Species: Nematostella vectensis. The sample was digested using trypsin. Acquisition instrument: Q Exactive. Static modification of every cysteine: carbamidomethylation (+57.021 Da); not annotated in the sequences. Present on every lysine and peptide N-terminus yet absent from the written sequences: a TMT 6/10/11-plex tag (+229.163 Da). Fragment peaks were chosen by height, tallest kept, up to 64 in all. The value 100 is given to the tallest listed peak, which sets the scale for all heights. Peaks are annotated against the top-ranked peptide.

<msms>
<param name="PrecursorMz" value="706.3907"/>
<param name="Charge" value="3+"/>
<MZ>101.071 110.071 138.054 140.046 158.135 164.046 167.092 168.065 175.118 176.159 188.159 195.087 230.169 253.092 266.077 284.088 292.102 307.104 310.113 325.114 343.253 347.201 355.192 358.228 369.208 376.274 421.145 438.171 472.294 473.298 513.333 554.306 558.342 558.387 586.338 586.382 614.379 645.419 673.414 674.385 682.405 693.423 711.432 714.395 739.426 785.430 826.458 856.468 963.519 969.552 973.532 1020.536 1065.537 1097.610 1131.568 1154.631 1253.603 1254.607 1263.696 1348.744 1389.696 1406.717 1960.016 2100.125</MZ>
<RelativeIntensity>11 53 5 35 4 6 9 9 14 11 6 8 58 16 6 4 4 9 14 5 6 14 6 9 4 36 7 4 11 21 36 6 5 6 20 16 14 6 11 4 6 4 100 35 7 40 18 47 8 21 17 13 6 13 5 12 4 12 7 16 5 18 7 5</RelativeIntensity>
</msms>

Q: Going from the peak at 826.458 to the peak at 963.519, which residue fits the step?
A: Observed 137.061, residue mass 137.059, matched to histidine (H).

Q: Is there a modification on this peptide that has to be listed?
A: None to report.

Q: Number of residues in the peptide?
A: It contains 15 residues.

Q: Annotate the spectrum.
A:
  376.274 y1
  513.333 y2
  614.379 y3
  711.432 y4
  826.458 y5
  963.519 y6
  1020.536 y7
  358.228 b1
  586.338 b3
  714.395 b4
  785.430 b5
  856.468 b6
  969.552 b7
  1097.610 b8
  1154.631 b9
  1406.717 b11
  693.423 y4-H2O
  1131.568 y8-NH3
  1389.696 b11-NH3
  558.342 a3
  167.092 internal GH-CO
  195.087 internal GH
  253.092 internal HD
  310.113 internal GHD
  438.171 internal QGHD
  101.071 Q immonium
  110.071 H immonium
  230.169 intact tag

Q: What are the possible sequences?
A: QEVQAALQGHDPTHK (0.99)

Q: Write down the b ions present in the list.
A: b1, b3, b4, b5, b6, b7, b8, b9 and b11.

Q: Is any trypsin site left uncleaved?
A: Zero missed sites.

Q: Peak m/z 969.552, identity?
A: The peak at m/z 969.552 comes from b7, that is, the first 7 residues (QEVQAAL), charge 1+.